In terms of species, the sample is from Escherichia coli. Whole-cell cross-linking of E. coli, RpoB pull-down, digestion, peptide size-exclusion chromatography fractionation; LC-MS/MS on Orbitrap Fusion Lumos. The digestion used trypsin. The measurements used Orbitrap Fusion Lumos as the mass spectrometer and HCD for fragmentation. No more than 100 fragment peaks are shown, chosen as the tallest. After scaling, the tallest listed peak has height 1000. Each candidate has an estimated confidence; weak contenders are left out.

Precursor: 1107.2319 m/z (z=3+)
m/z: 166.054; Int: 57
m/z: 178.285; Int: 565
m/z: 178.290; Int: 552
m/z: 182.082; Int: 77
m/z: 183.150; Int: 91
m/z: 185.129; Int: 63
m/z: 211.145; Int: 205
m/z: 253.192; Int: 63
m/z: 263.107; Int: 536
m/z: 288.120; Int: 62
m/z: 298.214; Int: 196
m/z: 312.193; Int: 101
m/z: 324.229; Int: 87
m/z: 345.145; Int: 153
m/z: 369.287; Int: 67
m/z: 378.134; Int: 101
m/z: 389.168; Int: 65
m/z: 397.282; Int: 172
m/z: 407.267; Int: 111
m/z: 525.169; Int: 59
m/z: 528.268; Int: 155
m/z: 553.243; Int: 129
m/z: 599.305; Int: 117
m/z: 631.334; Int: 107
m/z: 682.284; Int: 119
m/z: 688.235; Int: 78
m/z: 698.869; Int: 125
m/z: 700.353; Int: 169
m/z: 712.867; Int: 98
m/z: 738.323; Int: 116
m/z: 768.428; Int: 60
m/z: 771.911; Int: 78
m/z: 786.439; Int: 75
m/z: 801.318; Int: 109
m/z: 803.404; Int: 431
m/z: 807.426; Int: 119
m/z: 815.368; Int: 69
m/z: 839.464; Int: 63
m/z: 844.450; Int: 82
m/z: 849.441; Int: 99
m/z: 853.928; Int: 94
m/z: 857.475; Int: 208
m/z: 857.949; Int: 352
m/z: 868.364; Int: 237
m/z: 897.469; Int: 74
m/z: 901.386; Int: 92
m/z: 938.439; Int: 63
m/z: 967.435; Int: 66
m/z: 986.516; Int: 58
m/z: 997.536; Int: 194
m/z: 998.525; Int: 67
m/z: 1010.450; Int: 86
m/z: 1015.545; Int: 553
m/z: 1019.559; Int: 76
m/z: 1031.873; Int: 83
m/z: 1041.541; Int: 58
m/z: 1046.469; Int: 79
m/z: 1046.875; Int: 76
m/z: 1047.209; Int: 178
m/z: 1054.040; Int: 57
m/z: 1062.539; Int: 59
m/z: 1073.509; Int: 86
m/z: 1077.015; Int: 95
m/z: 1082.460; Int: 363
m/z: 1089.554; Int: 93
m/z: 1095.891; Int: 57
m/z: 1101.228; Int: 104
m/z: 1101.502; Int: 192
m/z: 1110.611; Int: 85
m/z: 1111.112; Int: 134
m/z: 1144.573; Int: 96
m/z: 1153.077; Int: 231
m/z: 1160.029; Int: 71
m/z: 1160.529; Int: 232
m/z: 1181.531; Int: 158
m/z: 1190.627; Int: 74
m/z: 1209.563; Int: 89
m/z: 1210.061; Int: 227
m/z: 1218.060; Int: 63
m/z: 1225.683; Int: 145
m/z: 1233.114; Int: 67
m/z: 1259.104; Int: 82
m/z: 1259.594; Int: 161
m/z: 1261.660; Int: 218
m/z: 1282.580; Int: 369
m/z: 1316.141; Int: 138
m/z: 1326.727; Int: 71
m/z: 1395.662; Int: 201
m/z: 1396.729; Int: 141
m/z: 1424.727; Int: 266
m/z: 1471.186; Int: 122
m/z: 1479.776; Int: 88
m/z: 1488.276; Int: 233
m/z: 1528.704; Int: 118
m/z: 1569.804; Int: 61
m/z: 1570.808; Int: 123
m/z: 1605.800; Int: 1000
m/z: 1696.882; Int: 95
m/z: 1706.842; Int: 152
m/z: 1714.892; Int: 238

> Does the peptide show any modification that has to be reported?
Modifications to report: none.

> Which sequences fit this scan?
LAIVSTSNAGTPLTTDATPLLTVDVWEHAYY - 99%

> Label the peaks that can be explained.
182.08 is y1, 183.15 is internal-PL-28, 185.13 is b2, 211.15 is internal-PL, 288.12 is internal-TDA, 298.21 is b3, 312.19 is internal-TPL, 324.23 is internal-PLL, 345.15 is y2, 369.29 is a4, 389.17 is internal-TTDA, 397.28 is b4, 528.27 is internal-PLTTD, 553.24 is y4, 599.31 is internal-PLTTDA, 682.28 is y5, 768.43 is b8-18, 786.44 is b8, 803.40 is y13(2+), 839.46 is b9-18, 853.93 is y14(2+), 857.48 is b9, 868.36 is y6, 897.47 is b10-17, 967.44 is y7, 997.54 is b11-18, 998.53 is b11-17, 1015.55 is b11, 1082.46 is y8, 1101.23 is parent-18(3+), 1153.08 is y20(2+), 1181.53 is y9, 1225.68 is b13, 1282.58 is y10, 1316.14 is y24-17(2+), 1326.73 is b14, 1395.66 is y11, 1488.28 is b29(2+), 1569.80 is b30(2+), 1605.80 is y13, 1696.88 is b18-18, 1706.84 is y14, 1714.89 is b18

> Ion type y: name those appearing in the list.
y1, y2, y4, y5, y6, y7, y8, y9, y10, y11, y13, y14 and y20.

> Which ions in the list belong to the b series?
b2, b3, b4, b8, b9, b11, b13, b14, b18, b29 and b30.

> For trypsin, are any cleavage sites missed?
It has none.

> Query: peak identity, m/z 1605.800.
mz=1605.800; ion=y13; description=the last 13 residues (PLLTVDVWEHAYY), charge 1+